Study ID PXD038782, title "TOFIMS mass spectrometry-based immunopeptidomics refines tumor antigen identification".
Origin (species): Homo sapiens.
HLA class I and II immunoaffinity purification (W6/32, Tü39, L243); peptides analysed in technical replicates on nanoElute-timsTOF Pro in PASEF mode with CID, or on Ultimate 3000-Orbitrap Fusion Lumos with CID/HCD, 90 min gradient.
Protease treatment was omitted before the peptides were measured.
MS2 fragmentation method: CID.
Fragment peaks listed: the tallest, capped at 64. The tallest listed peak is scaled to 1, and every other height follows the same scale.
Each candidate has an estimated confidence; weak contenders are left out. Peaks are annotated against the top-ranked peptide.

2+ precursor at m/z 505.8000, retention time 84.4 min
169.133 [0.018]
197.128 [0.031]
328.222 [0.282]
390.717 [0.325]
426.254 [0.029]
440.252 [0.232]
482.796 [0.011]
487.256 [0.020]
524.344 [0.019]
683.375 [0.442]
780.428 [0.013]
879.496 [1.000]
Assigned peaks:
internal PV-CO	169.133
internal PV	197.128
y3	328.222
b4	487.256
y5	524.344
b6	683.375
b7	780.428
b8	879.496
Peptide call: LPFEPVPVI
Chance of being right: 0.99
Mods: none; Chemical formula: C51H79N9O12; Mass error: +0.6 ppm; Backbone bonds with an ion: 4 of 8; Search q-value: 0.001; Source protein: Leucine--tRNA ligase, cytoplasmic (LARS1, Q9P2J5); Residues: 424-432; Order taken from the database: L1-E4, P5-V6